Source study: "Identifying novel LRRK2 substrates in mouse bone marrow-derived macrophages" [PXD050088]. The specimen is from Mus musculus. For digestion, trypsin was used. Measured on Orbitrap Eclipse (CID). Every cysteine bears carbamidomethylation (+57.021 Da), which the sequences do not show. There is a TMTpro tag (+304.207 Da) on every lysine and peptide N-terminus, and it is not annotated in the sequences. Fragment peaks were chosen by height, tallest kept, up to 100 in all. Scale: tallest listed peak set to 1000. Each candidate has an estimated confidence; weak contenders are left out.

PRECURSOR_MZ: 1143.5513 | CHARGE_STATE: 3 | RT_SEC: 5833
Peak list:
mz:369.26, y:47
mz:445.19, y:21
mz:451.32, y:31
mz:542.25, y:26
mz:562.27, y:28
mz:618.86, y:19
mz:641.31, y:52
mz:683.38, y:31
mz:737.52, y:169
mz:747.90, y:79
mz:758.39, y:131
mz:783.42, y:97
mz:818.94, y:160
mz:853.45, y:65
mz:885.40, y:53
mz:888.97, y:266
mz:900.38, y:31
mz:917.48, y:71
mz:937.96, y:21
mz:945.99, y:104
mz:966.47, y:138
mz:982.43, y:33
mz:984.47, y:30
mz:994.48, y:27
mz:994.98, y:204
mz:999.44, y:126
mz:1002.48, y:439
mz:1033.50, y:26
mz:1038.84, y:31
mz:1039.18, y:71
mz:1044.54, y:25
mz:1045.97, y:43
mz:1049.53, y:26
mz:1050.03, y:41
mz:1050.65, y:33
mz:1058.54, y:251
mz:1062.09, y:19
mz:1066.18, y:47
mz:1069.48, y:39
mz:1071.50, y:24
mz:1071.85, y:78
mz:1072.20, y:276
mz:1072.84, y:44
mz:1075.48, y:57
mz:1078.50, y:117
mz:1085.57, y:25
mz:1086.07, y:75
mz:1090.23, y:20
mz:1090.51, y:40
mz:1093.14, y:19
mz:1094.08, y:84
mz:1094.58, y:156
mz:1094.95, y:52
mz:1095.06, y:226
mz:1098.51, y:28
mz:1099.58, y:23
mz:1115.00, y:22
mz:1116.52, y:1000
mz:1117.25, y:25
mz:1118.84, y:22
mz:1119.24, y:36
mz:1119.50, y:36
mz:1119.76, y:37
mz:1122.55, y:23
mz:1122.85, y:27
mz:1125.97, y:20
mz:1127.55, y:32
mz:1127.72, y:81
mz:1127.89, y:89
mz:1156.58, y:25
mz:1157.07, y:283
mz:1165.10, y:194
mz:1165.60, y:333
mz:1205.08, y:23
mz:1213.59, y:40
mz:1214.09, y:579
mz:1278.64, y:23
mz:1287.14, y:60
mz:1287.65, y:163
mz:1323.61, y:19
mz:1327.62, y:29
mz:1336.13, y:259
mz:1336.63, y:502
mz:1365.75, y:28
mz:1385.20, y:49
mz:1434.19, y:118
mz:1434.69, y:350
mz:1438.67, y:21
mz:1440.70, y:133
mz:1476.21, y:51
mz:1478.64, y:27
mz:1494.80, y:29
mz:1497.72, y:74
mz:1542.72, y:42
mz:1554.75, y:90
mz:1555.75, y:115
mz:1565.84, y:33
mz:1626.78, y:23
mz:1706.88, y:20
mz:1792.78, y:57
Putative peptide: KPSEGEEEAAS[+79.9663]AGGPQVNPM[+15.9949]PVTDEVV, very high
Modified residues: phosphorylation on S11 and oxidation on M20
Chemical formula: C130[13C]14H233N32[15N]4O55PS
Calculated mass: 3427.6351 Da
Intensity explained: 73%
Protein match: Cytochrome b-245 light chain (Cyba, Q61462)
Neutral mass: 3427.632 Da
Order not shown by the fragments: P2-E4, G5-E6, S11-A12, P15-V17, P19-M20, P21-V22, T23-V27
Peak assignments:
mz,ion
369.26,b1^2
445.19,internal-VTDE
542.25,internal-PVTDE
562.27,y5
618.86,b6^2
641.31,internal-PVTDEV
683.38,b7^2
737.52,b1
747.90,b8^2
758.39,y7
783.42,b9^2
818.94,b10^2
853.45,b11-H3PO4^2
888.97,b12-H3PO4^2
917.48,b13-H3PO4^2
937.96,b12^2
945.99,b14-H3PO4^2
966.47,b13^2
984.47,y9-H2O
994.98,b14^2
1002.48,y9
1050.65,b4
1058.54,b16-H3PO4^2
1098.51,y10-H2O
1116.52,y10
1157.07,b17^2
1165.10,b18-H3PO4^2
1165.60,b18-H3PO4^2 M+1
1205.08,b18-H2O^2
1214.09,b18^2
1287.14,b20-H3PO4^2
1287.65,b20-H3PO4^2 M+1
1327.62,b20-NH3^2
1336.13,b20^2
1336.63,b20^2 M+1
1365.75,b7
1385.20,b22-H3PO4^2
1434.19,b22^2
1434.69,b22^2 M+1
1440.70,y13
1476.21,b23-NH3^2
1494.80,b8
1497.72,y14
1554.75,y15
1555.75,y15 M+1
1565.84,b9
1792.78,y17